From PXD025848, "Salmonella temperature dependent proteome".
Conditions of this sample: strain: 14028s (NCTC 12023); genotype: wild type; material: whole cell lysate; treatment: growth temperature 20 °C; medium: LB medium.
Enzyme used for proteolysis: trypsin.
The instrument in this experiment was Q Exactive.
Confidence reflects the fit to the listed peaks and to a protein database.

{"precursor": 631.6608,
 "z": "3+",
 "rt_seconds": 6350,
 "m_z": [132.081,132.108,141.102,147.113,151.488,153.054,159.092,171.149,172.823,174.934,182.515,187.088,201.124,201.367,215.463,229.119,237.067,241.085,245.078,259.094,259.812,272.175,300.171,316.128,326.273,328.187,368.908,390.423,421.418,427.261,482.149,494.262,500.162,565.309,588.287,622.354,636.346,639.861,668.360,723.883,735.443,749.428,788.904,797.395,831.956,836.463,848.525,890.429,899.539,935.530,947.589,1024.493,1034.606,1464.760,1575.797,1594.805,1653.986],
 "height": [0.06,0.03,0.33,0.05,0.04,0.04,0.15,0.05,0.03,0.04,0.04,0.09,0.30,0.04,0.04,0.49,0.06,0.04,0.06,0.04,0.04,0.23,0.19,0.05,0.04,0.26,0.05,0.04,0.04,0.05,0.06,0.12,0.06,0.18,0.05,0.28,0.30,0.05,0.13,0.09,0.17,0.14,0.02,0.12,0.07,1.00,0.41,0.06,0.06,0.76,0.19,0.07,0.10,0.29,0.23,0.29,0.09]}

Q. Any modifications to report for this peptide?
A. No modification to report.

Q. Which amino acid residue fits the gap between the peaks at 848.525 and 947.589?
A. The spacing of 99.064 matches valine (V), whose residue mass is 99.068.

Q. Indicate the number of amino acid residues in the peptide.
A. Its length is 16 residues.

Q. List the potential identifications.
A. IWEEGSDEVLIKAFEK
Est. probability: 0.99

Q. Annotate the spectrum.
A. {"147.113": "y1", "494.262": "y4", "622.354": "y5", "735.443": "y6", "848.525": "y7", "947.589": "y8", "639.861": "y11 2+", "668.360": "y12 2+", "1464.760": "y13", "797.395": "y14 2+", "890.429": "y15 2+", "300.171": "b2", "723.883": "y13-H2O 2+", "1575.797": "y14-H2O", "788.904": "y14-NH3 2+", "272.175": "a2", "159.092": "immonium W"}
Further peaks fit a co-eluting peptide: DLVVSLAYQVR, charge 2, m/z 631.86; its peaks: b2 229.119, b3 328.187, y4 565.309, y5 636.346, y6 749.428, y7 836.463, y8 935.530, y9 1034.606